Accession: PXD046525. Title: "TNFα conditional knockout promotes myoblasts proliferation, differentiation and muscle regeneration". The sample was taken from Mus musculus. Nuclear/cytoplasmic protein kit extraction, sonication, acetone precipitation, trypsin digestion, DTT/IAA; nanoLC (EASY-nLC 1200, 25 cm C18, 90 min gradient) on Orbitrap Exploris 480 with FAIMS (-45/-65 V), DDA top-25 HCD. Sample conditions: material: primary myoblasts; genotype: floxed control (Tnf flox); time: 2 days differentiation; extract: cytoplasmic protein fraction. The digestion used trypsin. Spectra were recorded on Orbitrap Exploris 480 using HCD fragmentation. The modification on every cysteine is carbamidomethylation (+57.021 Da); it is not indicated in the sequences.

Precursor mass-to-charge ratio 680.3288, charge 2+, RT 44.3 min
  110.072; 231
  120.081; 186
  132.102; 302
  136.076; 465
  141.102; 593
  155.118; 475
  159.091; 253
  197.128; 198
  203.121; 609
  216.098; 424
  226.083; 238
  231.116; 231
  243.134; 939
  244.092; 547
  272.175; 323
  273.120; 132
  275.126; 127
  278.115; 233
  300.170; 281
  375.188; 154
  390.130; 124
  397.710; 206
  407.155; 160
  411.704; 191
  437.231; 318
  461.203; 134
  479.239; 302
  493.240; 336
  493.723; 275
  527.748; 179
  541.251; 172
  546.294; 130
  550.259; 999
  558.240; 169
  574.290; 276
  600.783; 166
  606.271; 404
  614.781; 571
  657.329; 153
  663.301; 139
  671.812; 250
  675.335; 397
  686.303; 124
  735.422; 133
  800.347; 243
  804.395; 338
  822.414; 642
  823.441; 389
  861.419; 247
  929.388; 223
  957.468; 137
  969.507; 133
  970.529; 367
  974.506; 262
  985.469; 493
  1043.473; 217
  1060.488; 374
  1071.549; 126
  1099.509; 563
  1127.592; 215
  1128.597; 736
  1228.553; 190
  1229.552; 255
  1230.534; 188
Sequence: IWHHTFYNEL
Confidence: firm
Chemical formula: C66H86N16O16; Precursor error: +1.7 ppm; Explained intensity: 63%; Bond coverage: 8 of 9; Precursor neutral mass: 1358.643 Da
Annotated peaks: 132.102 y1; 375.188 y3; 1060.488 y8; 300.170 b2; 437.231 b3; 574.290 b4; 675.335 b5; 822.414 b6; 411.704 b6++; 985.469 b7; 493.240 b7++; 1099.509 b8; 550.259 b8++; 1228.553 b9; 614.781 b9++; 243.134 y2-H2O; 1043.473 y8-NH3; 1229.552 y9-NH3; 657.329 b5-H2O; 804.395 b6-H2O; 541.251 b8-H2O++; 606.271 b9-NH3++; 272.175 a2; 546.294 a4; 957.468 a7; 671.812 precursor-NH3++; 216.098 int. NE-CO; 226.083 int. NE-H2O; 244.092 int. NE; 275.126 int. HH; 278.115 int. YN; 407.155 int. YNE; 461.203 int. WHH; 110.072 imm(H); 120.081 imm(F); 136.076 imm(Y); 159.091 imm(W)